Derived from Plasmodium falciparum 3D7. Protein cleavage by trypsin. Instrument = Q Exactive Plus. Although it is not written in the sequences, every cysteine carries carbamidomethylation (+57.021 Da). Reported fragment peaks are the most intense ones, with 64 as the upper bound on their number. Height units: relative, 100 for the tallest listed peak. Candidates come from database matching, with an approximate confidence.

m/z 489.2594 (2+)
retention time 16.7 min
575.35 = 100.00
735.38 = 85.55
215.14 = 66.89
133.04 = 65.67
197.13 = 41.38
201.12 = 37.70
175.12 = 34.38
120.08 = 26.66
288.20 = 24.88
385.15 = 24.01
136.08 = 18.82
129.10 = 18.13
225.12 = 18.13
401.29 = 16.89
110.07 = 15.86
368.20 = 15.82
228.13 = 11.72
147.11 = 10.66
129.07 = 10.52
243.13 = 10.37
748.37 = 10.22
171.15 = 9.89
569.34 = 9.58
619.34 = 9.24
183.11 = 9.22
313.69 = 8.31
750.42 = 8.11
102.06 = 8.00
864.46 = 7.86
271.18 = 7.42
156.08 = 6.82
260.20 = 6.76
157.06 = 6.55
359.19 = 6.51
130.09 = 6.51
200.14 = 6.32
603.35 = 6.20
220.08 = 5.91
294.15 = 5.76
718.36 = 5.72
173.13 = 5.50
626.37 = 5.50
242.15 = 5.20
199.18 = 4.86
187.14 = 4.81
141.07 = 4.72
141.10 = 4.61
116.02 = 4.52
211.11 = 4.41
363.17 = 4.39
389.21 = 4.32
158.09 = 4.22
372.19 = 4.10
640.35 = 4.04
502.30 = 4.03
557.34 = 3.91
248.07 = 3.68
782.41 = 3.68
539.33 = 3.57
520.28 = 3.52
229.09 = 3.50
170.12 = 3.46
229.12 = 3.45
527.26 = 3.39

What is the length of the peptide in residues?
8 residues in total.

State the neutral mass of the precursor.
Subtract 1.00728 from the m/z and multiply the result by 2: 976.504 Da.

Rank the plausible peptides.
1. ELCSSILR (confidence 99%)

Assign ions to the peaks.
mz,ion
102.06,a1
133.04,immonium C(cam)
158.09,y1-NH3
173.13,SI-CO internal
175.12,y1
183.11,SI-H2O internal
201.12,SI internal
215.14,a2
220.08,CS-CO internal
225.12,b2-H2O
243.13,b2
248.07,CS internal
271.18,y2-NH3
288.20,y2
359.19,y6-H2O++
368.20,y6++
385.15,b3-H2O
401.29,y3
557.34,y5-H2O
575.35,y5
718.36,y6-NH3
735.38,y6

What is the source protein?
ATP synthase subunit delta, mitochondrial, putative (PF3D7_1147700, Q8IHP4), residues 144 to 151.

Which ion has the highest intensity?
Peak at m/z 575.35, assigned y5: the last 5 residues (SSILR), charge 1+.